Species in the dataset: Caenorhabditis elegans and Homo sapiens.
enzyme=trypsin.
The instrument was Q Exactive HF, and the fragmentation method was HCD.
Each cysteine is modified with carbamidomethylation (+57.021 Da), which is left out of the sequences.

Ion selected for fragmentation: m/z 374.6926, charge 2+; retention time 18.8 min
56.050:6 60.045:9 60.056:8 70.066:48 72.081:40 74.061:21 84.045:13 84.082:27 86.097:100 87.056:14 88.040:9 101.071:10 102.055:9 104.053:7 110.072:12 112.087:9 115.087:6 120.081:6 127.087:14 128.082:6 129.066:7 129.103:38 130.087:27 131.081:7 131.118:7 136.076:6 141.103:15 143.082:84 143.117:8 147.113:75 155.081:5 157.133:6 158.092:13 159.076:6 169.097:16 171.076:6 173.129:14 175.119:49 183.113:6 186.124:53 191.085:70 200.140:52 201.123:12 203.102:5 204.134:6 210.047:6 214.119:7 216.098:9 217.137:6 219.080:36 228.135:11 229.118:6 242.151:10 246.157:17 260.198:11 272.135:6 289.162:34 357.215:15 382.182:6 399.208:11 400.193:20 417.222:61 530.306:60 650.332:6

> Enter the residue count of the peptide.
The peptide is 7 residues long.

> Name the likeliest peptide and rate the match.
SMIQGGR, 0.95

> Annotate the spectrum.
60.045: a_1
84.045: imm(Q-NH3)
86.097: imm(L/I)
101.071: imm(Q)
104.053: imm(M)
112.087: imm(R-NH3)
158.092: y_1-NH3
175.119: y_1
191.085: a_2
219.080: b_2
272.135: y_3-NH3
289.162: y_3
399.208: y_4-H2O
400.193: y_4-NH3
417.222: y_4
530.306: y_5

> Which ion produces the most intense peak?
At m/z 86.097: imm(L/I), corresponding to the immonium ion of leucine or isoleucine.

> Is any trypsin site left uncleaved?
There are none.